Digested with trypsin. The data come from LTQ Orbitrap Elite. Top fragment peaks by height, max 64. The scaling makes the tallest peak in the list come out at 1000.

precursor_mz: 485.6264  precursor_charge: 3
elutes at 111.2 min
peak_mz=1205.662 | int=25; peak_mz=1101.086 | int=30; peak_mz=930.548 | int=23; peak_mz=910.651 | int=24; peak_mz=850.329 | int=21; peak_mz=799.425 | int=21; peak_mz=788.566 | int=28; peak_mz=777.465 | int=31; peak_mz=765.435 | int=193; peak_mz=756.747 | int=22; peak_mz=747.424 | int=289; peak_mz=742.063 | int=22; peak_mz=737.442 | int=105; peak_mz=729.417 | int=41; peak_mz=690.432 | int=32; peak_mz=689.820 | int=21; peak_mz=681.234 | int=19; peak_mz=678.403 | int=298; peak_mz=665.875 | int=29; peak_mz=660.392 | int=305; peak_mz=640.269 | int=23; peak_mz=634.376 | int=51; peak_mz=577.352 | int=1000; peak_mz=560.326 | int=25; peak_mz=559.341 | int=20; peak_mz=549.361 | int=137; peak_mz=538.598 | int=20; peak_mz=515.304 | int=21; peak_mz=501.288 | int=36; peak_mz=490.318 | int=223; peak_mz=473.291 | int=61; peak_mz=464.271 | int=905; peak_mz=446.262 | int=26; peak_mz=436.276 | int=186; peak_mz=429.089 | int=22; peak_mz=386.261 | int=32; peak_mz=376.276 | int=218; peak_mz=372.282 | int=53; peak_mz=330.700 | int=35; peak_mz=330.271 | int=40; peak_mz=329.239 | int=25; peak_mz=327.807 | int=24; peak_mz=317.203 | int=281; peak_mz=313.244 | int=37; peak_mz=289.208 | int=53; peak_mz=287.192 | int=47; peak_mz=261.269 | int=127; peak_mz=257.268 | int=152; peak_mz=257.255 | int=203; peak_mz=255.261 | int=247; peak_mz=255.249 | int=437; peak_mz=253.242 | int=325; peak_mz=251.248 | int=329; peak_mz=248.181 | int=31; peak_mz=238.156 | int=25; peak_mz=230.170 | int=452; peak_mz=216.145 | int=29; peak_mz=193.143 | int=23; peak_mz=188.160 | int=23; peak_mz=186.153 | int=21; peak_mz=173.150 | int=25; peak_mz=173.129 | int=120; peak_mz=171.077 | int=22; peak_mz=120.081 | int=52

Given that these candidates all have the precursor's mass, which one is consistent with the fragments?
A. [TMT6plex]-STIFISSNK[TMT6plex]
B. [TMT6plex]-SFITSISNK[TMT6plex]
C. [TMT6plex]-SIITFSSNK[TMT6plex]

B
Count the b and y ions that match: 6 for A, 9 for B and 4 for C.

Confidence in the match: 99%
Annotation: 120.081 is immonium F | 230.170 is cleaved tag | 289.208 is a1 | 317.203 is b1 | 376.276 is y1 | 436.276 is a2 | 446.262 is b2-H2O | 464.271 is b2 | 473.291 is y2-NH3 | 490.318 is y2 | 549.361 is a3 | 559.341 is b3-H2O | 560.326 is y3-NH3 | 577.352 is b3 | 660.392 is b4-H2O | 678.403 is b4 | 690.432 is y4 | 737.442 is a5 | 747.424 is b5-H2O | 765.435 is b5 | 777.465 is y5